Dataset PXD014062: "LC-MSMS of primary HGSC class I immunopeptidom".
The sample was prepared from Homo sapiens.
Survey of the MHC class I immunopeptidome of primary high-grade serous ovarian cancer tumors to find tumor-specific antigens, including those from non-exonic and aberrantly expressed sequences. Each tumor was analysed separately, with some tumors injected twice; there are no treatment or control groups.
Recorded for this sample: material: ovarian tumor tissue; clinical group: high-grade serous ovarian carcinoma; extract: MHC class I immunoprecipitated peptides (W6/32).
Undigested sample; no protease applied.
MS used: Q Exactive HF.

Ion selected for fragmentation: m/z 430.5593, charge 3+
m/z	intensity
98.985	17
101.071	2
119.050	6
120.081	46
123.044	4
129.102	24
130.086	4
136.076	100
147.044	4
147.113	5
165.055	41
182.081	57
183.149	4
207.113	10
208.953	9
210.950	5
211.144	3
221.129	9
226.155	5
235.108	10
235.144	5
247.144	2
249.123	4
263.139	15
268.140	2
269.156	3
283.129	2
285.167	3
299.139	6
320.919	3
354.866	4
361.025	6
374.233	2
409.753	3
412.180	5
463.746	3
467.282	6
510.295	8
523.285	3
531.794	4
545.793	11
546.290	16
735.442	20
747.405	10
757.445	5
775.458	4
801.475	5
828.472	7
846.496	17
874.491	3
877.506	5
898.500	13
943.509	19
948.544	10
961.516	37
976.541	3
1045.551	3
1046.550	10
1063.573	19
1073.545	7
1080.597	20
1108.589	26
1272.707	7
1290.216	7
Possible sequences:
  QRKKAYADFY (99%)
Elemental formula: C60H88N16O16
Calculated monoisotopic mass: 1288.6564 Da
Precursor error: -0.3 ppm
Matched intensity: 52%
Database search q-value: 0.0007
Protein match: Cytochrome c oxidase subunit 6C (COX6C, P09669)
Precursor neutral mass: 1288.656 Da
Peak labels: Imm-Y = 136.076, y1 = 182.081, Imm-F = 120.081, b8 = 961.516, b9 = 1108.589, a9 = 1080.597, b8-H2O = 943.509, b7 = 846.496, b9-NH3++ = 546.290, b9-H2O++ = 545.793, internal AY = 235.108, internal AY-CO = 207.113, b6-H2O = 757.445, b6 = 775.458, b2 = 285.167, b2-NH3 = 268.140, a1 = 101.071